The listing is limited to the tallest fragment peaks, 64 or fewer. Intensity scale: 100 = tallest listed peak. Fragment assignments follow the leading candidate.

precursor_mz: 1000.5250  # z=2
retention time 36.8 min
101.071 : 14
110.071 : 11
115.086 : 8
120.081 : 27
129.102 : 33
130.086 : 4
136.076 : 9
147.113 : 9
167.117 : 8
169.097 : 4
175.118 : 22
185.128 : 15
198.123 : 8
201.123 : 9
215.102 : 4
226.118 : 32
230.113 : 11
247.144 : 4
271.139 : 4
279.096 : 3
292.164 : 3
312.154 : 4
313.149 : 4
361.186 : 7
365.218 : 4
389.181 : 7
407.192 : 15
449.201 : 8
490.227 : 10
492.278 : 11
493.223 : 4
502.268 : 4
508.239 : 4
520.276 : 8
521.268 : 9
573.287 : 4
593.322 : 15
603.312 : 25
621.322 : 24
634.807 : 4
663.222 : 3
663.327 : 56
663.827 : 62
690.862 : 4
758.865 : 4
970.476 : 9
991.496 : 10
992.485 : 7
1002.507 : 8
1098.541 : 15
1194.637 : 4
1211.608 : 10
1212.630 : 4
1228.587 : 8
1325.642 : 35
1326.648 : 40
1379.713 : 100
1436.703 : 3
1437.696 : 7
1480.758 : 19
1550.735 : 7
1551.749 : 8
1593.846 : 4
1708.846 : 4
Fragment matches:
175.118,y(1)
970.476,y(8)
1098.541,y(9)
1211.608,y(10)
1379.713,y(12)
1480.758,y(13)
1593.846,y(14)
1708.846,y(15)
292.164,b(2)
407.192,b(3)
520.276,b(4)
621.322,b(5)
389.181,b(3)-H2O
502.268,b(4)-H2O
603.312,b(5)-H2O
492.278,a(4)
991.496,parent-H2O++
493.223,internal YDLT
101.071,immonium Q
136.076,immonium Y
Best candidate: KYDLTPAIQTTSTLYER
Certainty: 0.90
Could also be: nothing close
Calculated monoisotopic mass: 1999.0262 Da; Share of listed intensity explained: 37%; Bond coverage: 8 of 16; Protein match: Transmembrane protein 214 (TMEM214, Q6NUQ4); Location: 46-62; Taxon: Homo sapiens; Precursor neutral mass: 1999.035 Da
Apparently also in the isolation window: VDFSPQPPYNYAVTASSR/2 at m/z 999.98, with b(2) 215.102, b(4) 449.201, y(5) 521.268, y(11) 1228.587, y(12) 1325.642

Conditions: Sample: Homo sapiens. Experimental condition: run type: fraction series; strain: HCCLM3; material: cells; health: hepatocellular carcinoma; method: Q Exactive, data-dependent LC-MS/MS. The technique used to fragment the peptides was HCD.